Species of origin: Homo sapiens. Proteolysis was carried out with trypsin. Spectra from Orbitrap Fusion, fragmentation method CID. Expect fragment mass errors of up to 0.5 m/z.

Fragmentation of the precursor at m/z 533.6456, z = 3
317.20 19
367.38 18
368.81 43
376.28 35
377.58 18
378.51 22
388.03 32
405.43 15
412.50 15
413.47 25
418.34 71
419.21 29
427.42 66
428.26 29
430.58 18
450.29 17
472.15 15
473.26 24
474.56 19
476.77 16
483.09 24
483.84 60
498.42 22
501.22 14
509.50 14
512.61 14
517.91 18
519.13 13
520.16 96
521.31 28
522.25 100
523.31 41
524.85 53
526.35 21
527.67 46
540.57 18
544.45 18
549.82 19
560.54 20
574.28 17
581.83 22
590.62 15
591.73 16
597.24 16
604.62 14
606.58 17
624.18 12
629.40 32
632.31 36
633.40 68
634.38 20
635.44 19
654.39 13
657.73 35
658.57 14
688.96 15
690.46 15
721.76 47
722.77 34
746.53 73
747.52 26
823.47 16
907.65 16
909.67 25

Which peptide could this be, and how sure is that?
- (tmt)-HTGQTVLLTLMR, probability 0.95

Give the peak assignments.
427.42 (b(6)^2+), 450.29 (b(2)-H2O), 483.84 (b(7)^2+), 520.16 (y(4)), 521.31 (y(4) 13C), 527.67 (prec-H2O^3+), 540.57 (b(8)^2+), 633.40 (y(5)), 634.38 (y(5) 13C), 746.53 (y(6)), 747.52 (y(6) 13C)

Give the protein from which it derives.
Multiple PDZ domain protein (MPDZ, O75970), residues 450 to 461.

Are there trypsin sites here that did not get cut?
Count: 0.

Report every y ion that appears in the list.
y4, y5 and y6.